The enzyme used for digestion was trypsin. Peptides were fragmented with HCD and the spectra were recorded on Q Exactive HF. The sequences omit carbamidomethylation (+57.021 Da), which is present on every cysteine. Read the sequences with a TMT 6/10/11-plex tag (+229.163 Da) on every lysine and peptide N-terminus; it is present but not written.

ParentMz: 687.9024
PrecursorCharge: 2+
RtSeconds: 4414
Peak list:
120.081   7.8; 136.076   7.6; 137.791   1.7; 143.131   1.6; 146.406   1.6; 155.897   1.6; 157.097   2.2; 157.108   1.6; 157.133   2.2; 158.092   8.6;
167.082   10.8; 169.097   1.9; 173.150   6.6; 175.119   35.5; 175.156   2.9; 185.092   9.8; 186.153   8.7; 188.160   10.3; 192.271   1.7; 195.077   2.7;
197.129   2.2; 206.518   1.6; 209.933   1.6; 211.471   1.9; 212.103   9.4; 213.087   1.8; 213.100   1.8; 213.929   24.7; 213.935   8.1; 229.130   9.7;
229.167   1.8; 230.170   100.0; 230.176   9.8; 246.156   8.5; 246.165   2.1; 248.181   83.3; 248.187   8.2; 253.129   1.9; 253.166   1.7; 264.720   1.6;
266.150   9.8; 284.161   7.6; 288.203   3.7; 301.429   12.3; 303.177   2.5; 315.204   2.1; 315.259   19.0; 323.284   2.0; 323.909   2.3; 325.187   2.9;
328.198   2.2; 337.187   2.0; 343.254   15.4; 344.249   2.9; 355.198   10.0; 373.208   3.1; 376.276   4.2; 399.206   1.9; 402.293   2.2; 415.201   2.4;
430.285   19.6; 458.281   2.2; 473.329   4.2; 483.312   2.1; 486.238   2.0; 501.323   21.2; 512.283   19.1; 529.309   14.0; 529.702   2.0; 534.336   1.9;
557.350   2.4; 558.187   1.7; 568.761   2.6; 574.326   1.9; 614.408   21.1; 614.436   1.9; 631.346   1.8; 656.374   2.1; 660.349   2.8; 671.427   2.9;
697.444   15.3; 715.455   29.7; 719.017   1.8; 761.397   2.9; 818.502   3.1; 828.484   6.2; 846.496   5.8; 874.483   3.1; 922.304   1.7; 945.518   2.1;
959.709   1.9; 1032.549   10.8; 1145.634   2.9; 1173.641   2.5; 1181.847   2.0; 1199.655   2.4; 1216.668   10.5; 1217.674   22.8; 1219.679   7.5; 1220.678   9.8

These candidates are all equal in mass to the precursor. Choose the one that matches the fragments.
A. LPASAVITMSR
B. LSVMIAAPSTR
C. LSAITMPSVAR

Answer: C, LSAITMPSVAR. How many b and y ions does each candidate match? 3 for A, 6 for B and 14 for C.

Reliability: 99%
Assignments:
157.108 y1-H2O
158.092 y1-NH3
175.119 y1
229.130 y2-NH3
230.170 whole tag
246.156 y2
266.150 int PSV-H2O
284.161 int PSV
315.259 a1
328.198 y3-NH3
343.254 b1
355.198 int PSVA
373.208 int SAIT
402.293 a2
415.201 int MPSV
430.285 b2
473.329 a3
483.312 b3-H2O
501.323 b3
512.283 y5-NH3
529.309 y5
614.408 b4
660.349 y6
697.444 b5-H2O
715.455 b5
761.397 y7
818.502 a6
828.484 b6-H2O
846.496 b6
874.483 y8
945.518 y9
1032.549 y10